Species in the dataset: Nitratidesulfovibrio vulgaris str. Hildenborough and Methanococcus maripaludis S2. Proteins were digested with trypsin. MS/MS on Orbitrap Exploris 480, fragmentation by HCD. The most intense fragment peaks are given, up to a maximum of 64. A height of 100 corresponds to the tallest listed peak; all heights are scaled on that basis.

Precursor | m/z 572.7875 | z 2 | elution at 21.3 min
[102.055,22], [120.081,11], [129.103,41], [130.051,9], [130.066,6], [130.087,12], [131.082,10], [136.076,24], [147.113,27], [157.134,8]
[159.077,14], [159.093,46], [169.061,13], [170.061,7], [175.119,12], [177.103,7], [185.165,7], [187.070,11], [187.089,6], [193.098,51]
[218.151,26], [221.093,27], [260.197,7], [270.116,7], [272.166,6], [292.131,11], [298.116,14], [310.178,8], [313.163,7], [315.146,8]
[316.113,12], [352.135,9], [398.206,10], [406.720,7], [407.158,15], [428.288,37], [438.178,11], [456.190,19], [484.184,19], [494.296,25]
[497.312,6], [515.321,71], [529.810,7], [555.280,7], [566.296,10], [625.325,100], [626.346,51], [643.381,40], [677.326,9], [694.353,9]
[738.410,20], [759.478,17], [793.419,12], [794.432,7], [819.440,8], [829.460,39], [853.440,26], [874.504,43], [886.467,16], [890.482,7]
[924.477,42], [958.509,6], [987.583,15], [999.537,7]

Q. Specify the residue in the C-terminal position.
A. K, lysine.

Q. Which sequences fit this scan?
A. {"EGEWQSPIAK": "99%"}

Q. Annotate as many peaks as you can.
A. 102.06 = a1, 129.10 = y1-H2O, 130.09 = y1-NH3, 147.11 = y1, 159.08 = a2, 159.09 = imm W, 169.06 = b2-H2O, 187.07 = b2, 218.15 = y2, 316.11 = b3, 406.72 = y7-NH3^2, 428.29 = y4, 484.18 = b4-H2O, 497.31 = y5-H2O, 515.32 = y5, 643.38 = y6, 829.46 = y7, 958.51 = y8
Probably mixed in: SAIDTIREIK, 2+, precursor 573.33. Ions: 260.20 = y2, 759.48 = y6, 874.50 = y7, 886.47 = b8, 987.58 = y8